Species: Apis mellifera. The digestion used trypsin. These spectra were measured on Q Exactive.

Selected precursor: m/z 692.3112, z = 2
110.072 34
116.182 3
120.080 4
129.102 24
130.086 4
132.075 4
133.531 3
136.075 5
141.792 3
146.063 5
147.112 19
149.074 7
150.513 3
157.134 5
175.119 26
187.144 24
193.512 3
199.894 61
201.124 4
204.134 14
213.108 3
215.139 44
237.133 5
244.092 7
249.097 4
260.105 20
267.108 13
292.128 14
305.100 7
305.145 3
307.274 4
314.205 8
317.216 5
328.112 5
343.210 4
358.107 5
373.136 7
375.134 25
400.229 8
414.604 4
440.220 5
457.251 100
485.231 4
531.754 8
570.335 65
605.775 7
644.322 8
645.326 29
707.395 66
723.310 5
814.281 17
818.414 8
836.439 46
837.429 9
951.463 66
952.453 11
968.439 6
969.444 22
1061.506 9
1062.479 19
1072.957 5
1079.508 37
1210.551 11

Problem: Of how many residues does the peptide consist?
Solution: Residues: 12.

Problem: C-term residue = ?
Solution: Arginine (R)

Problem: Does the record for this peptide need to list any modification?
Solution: Modified: yes (acetylation on the N-terminus).

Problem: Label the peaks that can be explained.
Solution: 110.072 imm H, 146.063 a_1, 175.119 y_1, 244.092 QD internal, 249.097 EH-H2O internal, 260.105 MQ internal, 267.108 EH internal, 305.100 b_2, 343.210 y_3, 373.136 QDE internal, 375.134 MQD internal, 400.229 y_4, 440.220 y_5-NH3, 457.251 y_5, 531.754 y_10-NH3 2+, 570.335 y_6, 605.775 y_11 2+, 707.395 y_7, 814.281 b_6, 818.414 y_8-H2O, 836.439 y_8, 951.463 y_9, 1061.506 y_10-H2O, 1062.479 y_10-NH3, 1079.508 y_10, 1210.551 y_11

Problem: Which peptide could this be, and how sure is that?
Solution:
1) [Acetyl]-MMQDEHLGGPAR | firm, 99%

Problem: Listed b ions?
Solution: b2 and b6.

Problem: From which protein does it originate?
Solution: Protein RER1 (410094, A0A7M7GVY3), residues 1 to 12.